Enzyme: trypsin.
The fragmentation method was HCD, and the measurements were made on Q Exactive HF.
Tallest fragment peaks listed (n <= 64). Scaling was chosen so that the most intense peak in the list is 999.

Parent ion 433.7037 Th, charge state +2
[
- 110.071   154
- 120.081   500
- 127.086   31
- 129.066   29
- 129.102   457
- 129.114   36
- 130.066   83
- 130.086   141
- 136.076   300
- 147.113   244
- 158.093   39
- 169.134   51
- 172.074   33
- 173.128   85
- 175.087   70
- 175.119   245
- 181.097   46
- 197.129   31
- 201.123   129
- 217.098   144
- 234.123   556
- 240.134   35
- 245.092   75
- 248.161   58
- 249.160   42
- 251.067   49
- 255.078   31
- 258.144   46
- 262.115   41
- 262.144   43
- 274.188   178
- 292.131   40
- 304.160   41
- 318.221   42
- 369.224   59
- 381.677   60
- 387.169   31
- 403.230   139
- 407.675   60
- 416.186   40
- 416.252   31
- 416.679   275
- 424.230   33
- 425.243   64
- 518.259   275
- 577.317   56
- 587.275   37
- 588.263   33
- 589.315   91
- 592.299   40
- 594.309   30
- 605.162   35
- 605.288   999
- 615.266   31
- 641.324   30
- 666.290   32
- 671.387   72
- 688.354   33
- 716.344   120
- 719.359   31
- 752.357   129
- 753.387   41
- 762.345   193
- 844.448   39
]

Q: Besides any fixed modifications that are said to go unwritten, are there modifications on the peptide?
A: No reportable modification.

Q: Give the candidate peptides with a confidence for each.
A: NFSDEVR
Estimated probability: 0.99

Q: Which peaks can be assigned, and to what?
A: y5 (605.288), a2 (234.123), immonium F (120.081), y4 (518.259), y1 (175.119), y2 (274.188), y3 (403.230), y6 (752.357), b2-NH3 (245.092), b2 (262.115), y1-NH3 (158.093), y5-H2O (587.275), immonium R (129.114), y5-NH3 (588.263)

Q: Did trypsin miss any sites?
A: It has none.

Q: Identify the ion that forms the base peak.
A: m/z 605.288 corresponds to y5, i.e. the last 5 residues (SDEVR), charge 1+.

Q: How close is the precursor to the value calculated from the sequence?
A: theoretical_mz=433.7038; error=-0.2 ppm.

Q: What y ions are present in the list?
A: y1, y2, y3, y4, y5 and y6.